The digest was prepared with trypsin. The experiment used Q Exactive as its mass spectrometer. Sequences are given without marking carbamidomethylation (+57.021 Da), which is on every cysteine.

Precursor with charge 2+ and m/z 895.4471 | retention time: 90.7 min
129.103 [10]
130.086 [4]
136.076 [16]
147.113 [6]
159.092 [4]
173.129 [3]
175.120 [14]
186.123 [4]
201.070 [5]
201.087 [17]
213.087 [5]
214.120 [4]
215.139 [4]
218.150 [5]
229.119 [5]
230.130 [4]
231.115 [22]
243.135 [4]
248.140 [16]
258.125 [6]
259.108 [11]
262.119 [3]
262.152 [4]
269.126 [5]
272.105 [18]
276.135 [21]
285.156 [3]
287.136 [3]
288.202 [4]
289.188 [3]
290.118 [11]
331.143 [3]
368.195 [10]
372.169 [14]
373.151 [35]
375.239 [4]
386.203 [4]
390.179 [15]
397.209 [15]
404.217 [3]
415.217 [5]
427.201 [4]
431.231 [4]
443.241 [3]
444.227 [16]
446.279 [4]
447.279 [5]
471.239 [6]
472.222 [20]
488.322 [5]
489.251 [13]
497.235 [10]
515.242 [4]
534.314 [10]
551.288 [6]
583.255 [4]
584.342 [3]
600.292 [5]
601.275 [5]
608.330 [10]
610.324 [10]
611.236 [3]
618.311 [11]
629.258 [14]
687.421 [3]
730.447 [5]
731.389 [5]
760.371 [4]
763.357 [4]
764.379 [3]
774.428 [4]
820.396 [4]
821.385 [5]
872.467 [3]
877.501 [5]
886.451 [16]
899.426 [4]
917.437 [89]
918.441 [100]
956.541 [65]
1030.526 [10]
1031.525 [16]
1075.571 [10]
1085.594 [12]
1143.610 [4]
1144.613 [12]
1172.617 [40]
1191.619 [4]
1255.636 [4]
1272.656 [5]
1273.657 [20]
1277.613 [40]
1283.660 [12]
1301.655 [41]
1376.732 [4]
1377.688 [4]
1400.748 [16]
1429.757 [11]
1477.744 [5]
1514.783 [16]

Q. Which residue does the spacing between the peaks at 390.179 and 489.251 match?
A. The match is valine (V): gap 99.072, residue mass 99.068.

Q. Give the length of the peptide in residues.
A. 15 residues.

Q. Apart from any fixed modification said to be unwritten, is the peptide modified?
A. No.

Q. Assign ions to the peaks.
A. 175.120 y1 | 262.152 y2 | 375.239 y3 | 488.322 y4 | 730.447 y6 | 956.541 y8 | 1085.594 y9 | 1172.617 y10 | 1301.655 y11 | 1400.748 y12 | 1514.783 y13 | 276.135 b2 | 390.179 b3 | 489.251 b4 | 1283.660 y11-H2O | 258.125 b2-H2O | 259.108 b2-NH3 | 372.169 b3-H2O | 373.151 b3-NH3 | 471.239 b4-H2O | 472.222 b4-NH3 | 248.140 a2 | 886.451 p-H2O^2

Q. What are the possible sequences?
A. QFNVESEPELELLSR (90%)

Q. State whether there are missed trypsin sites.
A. The peptide contains none.

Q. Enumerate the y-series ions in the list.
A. y1, y2, y3, y4, y6, y8, y9, y10, y11, y12 and y13.